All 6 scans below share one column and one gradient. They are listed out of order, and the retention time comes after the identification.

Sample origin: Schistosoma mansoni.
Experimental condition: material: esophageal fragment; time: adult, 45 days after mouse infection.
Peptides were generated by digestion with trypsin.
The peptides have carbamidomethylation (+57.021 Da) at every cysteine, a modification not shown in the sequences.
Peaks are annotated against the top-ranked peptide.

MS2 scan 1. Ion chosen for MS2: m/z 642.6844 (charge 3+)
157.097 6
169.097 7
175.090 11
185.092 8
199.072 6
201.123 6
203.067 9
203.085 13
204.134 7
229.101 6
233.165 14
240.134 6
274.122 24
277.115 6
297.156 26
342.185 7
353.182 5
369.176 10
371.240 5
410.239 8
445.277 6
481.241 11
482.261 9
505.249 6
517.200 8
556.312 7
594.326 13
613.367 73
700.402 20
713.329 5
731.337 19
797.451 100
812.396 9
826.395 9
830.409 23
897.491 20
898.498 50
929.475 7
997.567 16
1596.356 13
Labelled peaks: 157.097: int(GV), 169.097: int(PA), 175.090: a2, 185.092: int(PS), 201.123: int(VT), 203.085: b2, 204.134: y2, 274.122: b3, 297.156: int(PAQ), 353.182: int(PSPA), 410.239: int(PAQI), 445.277: y4, 481.241: int(PSPAQ), 594.326: int(PSPAQI), 613.367: y6, 700.402: y7, 713.329: b8-H2O, 731.337: b8, 797.451: y8, 812.396: b9-H2O, 830.409: b9, 898.498: y9, 929.475: b10, 997.567: y10
Potential peptides:
  MAALESAGVVVTPSPAQIGK 0.99
Recorded at 54.4 min

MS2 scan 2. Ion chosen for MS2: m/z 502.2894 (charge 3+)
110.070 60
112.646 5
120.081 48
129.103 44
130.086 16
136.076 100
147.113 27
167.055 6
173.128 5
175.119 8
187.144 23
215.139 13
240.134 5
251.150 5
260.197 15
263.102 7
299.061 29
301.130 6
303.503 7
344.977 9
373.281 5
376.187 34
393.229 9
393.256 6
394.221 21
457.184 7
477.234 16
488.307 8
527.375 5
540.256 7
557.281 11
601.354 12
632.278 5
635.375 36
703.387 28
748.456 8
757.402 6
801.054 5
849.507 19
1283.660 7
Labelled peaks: 110.070: H immonium, 120.081: b2-H2O²⁺, 129.103: y1-H2O, 130.086: y1-NH3, 136.076: Y immonium, 147.113: y1, 187.144: y3²⁺, 215.139: int(TI), 240.134: b2-NH3, 260.197: y2, 263.102: int(FD), 301.130: int(HY), 373.281: y3, 376.187: int(IFD), 394.221: b3, 477.234: int(TIFD), 488.307: y4, 540.256: b4-NH3, 557.281: b4, 635.375: y5, 748.456: y6, 757.402: b6, 849.507: y7
Potential peptides:
  KQHYVTIFDILK 0.99
Recorded at 62.0 min

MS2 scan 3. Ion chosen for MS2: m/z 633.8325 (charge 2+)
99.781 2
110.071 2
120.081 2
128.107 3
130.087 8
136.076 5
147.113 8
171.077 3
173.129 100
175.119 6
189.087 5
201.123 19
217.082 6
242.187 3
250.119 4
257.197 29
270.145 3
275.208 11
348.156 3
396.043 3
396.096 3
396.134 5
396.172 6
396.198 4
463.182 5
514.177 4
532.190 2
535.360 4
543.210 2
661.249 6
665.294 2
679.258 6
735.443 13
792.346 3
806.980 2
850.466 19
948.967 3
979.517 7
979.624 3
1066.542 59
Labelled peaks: 120.081: F immonium, 130.087: y1-NH3, 147.113: y1, 173.129: a2, 189.087: int(SE-CO), 201.123: b2, 217.082: int(SE), 242.187: int(IK), 257.197: y2-H2O, 270.145: b3-H2O, 275.208: y2, 348.156: int(AEF), 463.182: int(DAEF), 535.360: y4, 735.443: y6, 850.466: y7, 979.517: y8, 1066.542: y9
Potential peptides:
  SLSEDAEFIKK 0.99
Recorded at 35.4 min

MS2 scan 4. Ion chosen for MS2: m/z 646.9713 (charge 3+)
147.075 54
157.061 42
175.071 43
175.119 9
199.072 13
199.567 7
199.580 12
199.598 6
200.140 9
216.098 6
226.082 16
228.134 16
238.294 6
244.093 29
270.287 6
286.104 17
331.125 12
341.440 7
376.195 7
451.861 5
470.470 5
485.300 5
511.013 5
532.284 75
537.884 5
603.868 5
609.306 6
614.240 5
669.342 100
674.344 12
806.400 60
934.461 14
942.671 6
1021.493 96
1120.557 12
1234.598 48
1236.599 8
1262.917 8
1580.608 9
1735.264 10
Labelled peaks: 147.075: a2, 157.061: b2-H2O, 175.071: b2, 175.119: y1, 200.140: int(NL-CO), 216.098: int(SQ), 228.134: int(NL), 244.093: b3-H2O, 331.125: b4-H2O, 376.195: y3, 532.284: y5, 669.342: y6, 674.344: y12²⁺, 806.400: y7, 934.461: y8, 1021.493: y9, 1120.557: y10, 1234.598: y11
Potential peptides:
  SSSSENLNVSQHHGVNSR 0.99
Recorded at 19.9 min

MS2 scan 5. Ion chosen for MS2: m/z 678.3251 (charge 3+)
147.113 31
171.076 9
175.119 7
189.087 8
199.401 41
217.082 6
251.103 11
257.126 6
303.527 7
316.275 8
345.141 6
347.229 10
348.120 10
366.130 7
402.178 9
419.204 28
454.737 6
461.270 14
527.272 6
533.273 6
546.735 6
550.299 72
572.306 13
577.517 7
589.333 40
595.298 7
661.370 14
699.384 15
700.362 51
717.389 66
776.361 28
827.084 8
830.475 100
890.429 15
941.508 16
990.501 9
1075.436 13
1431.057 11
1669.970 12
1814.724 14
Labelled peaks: 147.113: y1, 171.076: int(TS-H2O), 189.087: int(TS), 217.082: int(SE), 257.126: int(QQ), 345.141: int(SEQ), 347.229: y3, 461.270: y4, 572.306: y5-NH3, 589.333: y5, 699.384: y6-H2O, 700.362: y6-NH3, 717.389: y6, 776.361: y13²⁺, 830.475: y7, 941.508: y8-NH3, 1075.436: b9
Potential peptides:
  DKTHM(+15.99)ETSEQLQQNSLK 0.99
Recorded at 23.4 min

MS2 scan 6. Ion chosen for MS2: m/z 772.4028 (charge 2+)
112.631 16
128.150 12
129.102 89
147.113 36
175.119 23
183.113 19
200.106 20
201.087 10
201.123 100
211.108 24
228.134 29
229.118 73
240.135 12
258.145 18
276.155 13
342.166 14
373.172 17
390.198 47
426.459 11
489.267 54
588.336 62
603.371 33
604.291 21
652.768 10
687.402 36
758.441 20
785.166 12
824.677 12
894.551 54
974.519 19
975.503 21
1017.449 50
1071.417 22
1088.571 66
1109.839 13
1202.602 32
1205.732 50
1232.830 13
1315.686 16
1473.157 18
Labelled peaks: 129.102: y1-H2O, 147.113: y1, 201.087: int(EA), 201.123: a2, 211.108: b2-H2O, 228.134: int(IN), 229.118: b2, 258.145: y2-H2O, 276.155: y2, 373.172: y3-NH3, 390.198: y3, 489.267: y4, 588.336: y5, 687.402: y6, 758.441: y7, 974.519: y9, 1202.602: y11, 1315.686: y12
Potential peptides:
  EVINNSEAVVVNEK 0.99
Recorded at 36.5 min